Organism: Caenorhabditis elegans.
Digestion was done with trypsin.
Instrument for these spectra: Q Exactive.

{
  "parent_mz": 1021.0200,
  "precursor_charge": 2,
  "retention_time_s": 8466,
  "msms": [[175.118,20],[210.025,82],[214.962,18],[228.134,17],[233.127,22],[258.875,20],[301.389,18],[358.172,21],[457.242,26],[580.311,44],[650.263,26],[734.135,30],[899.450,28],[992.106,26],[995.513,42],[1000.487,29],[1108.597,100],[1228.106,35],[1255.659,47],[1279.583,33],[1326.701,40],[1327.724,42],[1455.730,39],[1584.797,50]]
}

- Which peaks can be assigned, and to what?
  * 175.118 = y1
* 580.311 = y4
* 995.513 = y8
* 1108.597 = y9
* 1255.659 = y10
* 1326.701 = y11
* 1455.730 = y12
* 1584.797 = y13
* 899.450 = y15^2+
* 358.172 = b4
* 457.242 = b5

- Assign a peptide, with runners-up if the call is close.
  TAANVEEAFIDTAKEIYR [99%]

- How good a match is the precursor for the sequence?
  Theoretical m/z = 1021.0155, thus error = +4.4 ppm.

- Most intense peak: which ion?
  What appears at m/z 1108.597 is y9, namely the last 9 residues (IDTAKEIYR), charge 1+.